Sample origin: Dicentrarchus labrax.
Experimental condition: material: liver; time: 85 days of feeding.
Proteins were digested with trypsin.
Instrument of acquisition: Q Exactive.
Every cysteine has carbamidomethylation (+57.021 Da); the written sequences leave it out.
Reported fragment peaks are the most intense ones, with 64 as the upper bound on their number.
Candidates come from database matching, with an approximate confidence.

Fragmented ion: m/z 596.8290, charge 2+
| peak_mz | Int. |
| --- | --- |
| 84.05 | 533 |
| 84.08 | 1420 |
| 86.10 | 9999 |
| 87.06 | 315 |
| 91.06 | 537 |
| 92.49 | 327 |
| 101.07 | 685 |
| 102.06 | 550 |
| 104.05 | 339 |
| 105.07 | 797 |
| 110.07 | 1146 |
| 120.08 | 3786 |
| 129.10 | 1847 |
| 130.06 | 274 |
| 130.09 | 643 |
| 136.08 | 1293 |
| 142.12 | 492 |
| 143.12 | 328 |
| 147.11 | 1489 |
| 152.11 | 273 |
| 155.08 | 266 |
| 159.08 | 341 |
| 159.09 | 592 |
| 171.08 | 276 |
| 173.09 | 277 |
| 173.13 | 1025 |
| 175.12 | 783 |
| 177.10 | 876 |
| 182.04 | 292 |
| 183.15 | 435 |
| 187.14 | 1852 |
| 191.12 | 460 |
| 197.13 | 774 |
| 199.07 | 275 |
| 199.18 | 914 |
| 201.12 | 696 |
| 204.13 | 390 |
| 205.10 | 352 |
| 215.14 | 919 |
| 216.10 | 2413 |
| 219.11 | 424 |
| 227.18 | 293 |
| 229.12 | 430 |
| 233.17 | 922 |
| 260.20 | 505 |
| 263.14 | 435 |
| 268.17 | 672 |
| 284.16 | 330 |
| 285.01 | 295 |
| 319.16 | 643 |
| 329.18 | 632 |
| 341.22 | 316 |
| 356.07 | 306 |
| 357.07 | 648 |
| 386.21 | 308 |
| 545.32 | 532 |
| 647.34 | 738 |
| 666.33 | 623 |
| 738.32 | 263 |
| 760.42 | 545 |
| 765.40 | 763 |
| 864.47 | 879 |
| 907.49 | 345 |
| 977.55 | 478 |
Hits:
* SQIVVAAWYR, 98%
Share of listed intensity explained: 38% | Source protein: Unconventional myosin-Ib (myo1b, A0A8C4HEV1) | Location: 727-736 | Measured neutral mass: 1191.643 Da
Assignments:
- Imm-Q-NH3, 84.05
- Imm-L/I, 86.10
- Imm-Q, 101.07
- Imm-Y, 136.08
- Imm-W, 159.09
- y1, 175.12
- b2-NH3, 199.07
- b2, 216.10
- b3, 329.18
- internal QIV, 341.22
- y5, 666.33
- y6, 765.40
- y7, 864.47
- y8, 977.55